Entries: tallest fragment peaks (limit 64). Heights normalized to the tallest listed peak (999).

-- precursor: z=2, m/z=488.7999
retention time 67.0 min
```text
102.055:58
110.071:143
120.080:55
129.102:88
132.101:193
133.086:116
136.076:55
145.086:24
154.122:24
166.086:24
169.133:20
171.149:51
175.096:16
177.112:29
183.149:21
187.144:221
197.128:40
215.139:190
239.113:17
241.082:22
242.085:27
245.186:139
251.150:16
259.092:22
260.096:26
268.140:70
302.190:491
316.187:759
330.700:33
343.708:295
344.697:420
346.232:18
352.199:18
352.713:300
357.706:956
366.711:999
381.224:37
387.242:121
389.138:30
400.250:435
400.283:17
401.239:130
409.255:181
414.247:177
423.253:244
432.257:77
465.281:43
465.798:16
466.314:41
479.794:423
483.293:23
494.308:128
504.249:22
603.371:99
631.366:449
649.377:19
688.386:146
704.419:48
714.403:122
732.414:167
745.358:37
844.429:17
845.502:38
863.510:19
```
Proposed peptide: [-17.0265]-QRILHTLL (confidence 99%)
Modifications: cyclisation to pyroglutamate on the N-terminus; Elemental formula: C45H77N13O11; Mass error: -1.3 ppm; Explained intensity: 63%; From protein: Nuclear pore complex protein Nup93 (NUP93, Q8N1F7); Position in protein: 142-149; Neutral mass: 975.585 Da
Matched peaks:
Imm-H	110.07
y1	132.10
internal-TL-CO	187.14
internal-TL-H2O	197.13
internal-TL	215.14
internal-HT	239.11
y2	245.19
internal-LH	251.15
b2	268.14
b5 2+	316.19
y3	346.23
internal-LHT	352.20
b6-H2O 2+	357.71
b6 2+	366.71
b3	381.22
b7-H2O 2+	414.25
b7 2+	423.25
y4-H2O	465.28
a4	466.31
parent-H2O 2+	479.79
y4	483.29
b4	494.31
a5	603.37
b5	631.37
a6	704.42
b6-H2O	714.40
b6	732.41
b7	845.50

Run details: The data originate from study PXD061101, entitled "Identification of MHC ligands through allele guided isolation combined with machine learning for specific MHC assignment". Sample: Homo sapiens. W6/32 immunoprecipitation of MHC class I from CHAPS lysates, TFA elution, split onto C18 Sep-Pak with 5/20/35/50% ACN or sequential elution, C18 desalting; nanoLC (EASY-nLC 1200, C18-AQ, 44 min) on Orbitrap Exploris 480 / Q Exactive, DDA. Experimental condition: strain: LP-1; material: cell line MHC class I immunopeptides; extract: sequential acetonitrile elution (mix). No digest: the peptides were measured without adding a protease. Ions fragmented via HCD.